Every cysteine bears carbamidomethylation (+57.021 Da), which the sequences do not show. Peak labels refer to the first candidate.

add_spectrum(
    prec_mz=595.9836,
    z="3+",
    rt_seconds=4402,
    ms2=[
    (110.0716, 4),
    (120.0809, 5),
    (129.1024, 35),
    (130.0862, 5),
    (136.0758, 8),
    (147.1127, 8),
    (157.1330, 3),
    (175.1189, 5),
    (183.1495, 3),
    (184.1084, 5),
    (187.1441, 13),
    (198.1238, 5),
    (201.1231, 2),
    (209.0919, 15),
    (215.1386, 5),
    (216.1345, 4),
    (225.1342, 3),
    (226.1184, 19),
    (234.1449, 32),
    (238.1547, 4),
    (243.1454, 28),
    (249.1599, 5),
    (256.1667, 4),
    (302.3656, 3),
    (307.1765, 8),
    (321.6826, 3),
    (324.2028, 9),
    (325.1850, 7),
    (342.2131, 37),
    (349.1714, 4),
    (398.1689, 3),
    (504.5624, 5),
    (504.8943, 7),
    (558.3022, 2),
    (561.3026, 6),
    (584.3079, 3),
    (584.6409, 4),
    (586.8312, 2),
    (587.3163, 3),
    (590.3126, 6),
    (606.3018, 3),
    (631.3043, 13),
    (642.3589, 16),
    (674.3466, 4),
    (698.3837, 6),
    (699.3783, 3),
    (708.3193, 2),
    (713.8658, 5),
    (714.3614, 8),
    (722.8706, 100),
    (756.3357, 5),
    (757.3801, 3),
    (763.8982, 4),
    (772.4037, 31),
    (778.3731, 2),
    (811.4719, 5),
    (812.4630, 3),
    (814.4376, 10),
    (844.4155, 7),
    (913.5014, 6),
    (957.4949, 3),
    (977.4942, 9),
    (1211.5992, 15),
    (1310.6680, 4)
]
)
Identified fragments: 147.1127 [y1] | 234.1449 [y2] | 349.1714 [y3] | 631.3043 [y6] | 778.3731 [y7] | 674.3466 [y11^2] | 722.8706 [y12^2] | 772.4037 [y13^2] | 243.1454 [b2] | 342.2131 [b3] | 129.1024 [y1-H2O] | 130.0862 [y1-NH3] | 216.1345 [y2-H2O] | 713.8658 [y12-H2O^2] | 714.3614 [y12-NH3^2] | 763.8982 [y13-NH3^2] | 225.1342 [b2-H2O] | 226.1184 [b2-NH3] | 324.2028 [b3-H2O] | 325.1850 [b3-NH3] | 590.3126 [p-NH3^3] | 398.1689 [internal PNAD] | 814.4376 [internal PWNRLF] | 120.0809 [imm. F]
Putative peptide: NKVPWNRLFPNADSK
Match probability: 0.99
Modified residues: none; Error: -1.8 ppm; Backbone bonds with an ion: 8 of 14; Observed mass: 1784.929 Da; Order taken from the database: N1-K2, W5-L8, P10-A12

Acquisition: Species: Homo sapiens. Experimental condition: material: cultured breast cancer cells. Digestion enzyme: trypsin. Note that fragmentation was by HCD.